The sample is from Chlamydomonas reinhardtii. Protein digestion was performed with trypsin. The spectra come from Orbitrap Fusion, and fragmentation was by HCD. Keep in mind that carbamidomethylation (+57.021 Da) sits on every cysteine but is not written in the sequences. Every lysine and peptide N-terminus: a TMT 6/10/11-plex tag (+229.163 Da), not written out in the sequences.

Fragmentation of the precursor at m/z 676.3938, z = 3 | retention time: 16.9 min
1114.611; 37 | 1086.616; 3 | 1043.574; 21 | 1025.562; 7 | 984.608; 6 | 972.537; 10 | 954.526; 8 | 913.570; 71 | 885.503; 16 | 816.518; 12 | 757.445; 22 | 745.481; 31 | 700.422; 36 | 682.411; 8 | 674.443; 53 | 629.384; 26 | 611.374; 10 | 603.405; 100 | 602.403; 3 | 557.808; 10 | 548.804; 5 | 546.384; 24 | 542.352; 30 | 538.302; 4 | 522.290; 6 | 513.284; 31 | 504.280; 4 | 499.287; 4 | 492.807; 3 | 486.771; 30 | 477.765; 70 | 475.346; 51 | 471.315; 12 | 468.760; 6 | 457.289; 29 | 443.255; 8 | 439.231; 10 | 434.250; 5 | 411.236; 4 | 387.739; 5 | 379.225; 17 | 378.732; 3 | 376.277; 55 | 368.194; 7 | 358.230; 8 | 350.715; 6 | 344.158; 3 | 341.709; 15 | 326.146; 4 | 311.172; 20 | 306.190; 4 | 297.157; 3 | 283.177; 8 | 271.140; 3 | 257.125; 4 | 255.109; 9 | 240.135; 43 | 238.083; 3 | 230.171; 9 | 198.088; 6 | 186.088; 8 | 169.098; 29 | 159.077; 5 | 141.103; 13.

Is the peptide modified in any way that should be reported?
No modifications to list.

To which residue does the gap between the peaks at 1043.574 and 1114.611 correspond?
Between the peaks lies a gap of 71.037, matching alanine (A), for which the residue mass is 71.037.

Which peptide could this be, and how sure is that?
QLASAGQSAAPAAAGAVK, very high

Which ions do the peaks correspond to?
376.28  y1 +K
475.35  y2 +V
546.38  y3 +A
603.41  y4 +G
674.44  y5 +A
745.48  y6 +A
816.52  y7 +A
913.57  y8 +P
457.29  y8(2+)
984.61  y9 +A
492.81  y9(2+)
358.23  b1 +Q
471.32  b2 +L
542.35  b3 +A
629.38  b4 +S
700.42  b5 +A
757.45  b6 +G
885.50  b7 +Q
972.54  b8 +S
1043.57  b9 +A
1114.61  b10 +A
611.37  b4-H2O
682.41  b5-H2O
954.53  b8-H2O
1025.56  b9-H2O
1086.62  a10
141.10  AP-CO internal
159.08  AS internal
169.10  AP internal
186.09  GQ internal
240.14  AAP internal
257.13  AGQ internal
271.14  AAAG internal
311.17  AAPA internal
344.16  SAGQ internal
368.19  PAAAG internal
439.23  PAAAGA internal
230.17  whole tag

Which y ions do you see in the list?
y1, y2, y3, y4, y5, y6, y7, y8 and y9.

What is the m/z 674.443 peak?
Identity of m/z 674.443: y5 - the last 5 residues (AGAVK), charge 1+.